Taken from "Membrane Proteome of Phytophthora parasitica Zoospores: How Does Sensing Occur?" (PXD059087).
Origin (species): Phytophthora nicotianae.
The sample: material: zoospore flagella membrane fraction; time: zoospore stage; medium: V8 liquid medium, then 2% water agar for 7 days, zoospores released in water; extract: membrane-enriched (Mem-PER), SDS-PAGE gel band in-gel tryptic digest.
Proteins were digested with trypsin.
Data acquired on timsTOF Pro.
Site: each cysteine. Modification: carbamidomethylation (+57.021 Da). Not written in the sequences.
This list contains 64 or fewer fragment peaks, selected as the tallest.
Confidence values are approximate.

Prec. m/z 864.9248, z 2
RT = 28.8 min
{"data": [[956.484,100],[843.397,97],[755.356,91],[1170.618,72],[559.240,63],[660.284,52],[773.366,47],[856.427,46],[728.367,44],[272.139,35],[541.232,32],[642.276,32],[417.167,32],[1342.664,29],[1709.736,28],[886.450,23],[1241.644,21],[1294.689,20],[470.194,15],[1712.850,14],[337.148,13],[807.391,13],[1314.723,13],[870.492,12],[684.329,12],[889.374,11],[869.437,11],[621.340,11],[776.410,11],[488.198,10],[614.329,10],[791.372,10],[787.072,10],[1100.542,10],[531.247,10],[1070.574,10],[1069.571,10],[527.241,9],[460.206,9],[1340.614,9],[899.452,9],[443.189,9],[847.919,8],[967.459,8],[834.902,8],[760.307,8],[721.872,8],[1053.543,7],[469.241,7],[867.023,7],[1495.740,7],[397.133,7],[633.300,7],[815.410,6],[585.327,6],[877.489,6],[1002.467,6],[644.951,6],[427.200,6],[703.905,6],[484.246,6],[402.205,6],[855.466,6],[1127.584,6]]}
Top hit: TDAEAATLLDNNIDPR - 99%
Chemical formula: C71H117N21O29 | Monoisotopic mass: 1727.8326 Da | Error: +1.4 ppm | Explained intensity: 70% | Bonds covered: 9 of 15 | Precursor neutral mass: 1727.835 Da
Ions assigned: 614.329 [y5] | 728.367 [y6] | 843.397 [y7] | 956.484 [y8] | 1069.571 [y9] | 1170.618 [y10] | 1241.644 [y11] | 621.340 [y11²⁺] | 417.167 [b4] | 488.198 [b5] | 559.240 [b6] | 660.284 [b7] | 773.366 [b8] | 886.450 [b9] | 1342.664 [b13] | 1294.689 [y12-H2O] | 1495.740 [y14-NH3] | 470.194 [b5-H2O] | 541.232 [b6-H2O] | 642.276 [b7-H2O] | 755.356 [b8-H2O] | 460.206 [a5] | 531.247 [a6] | 856.427 [precursor-NH3²⁺] | 1070.574 [y9 iso1]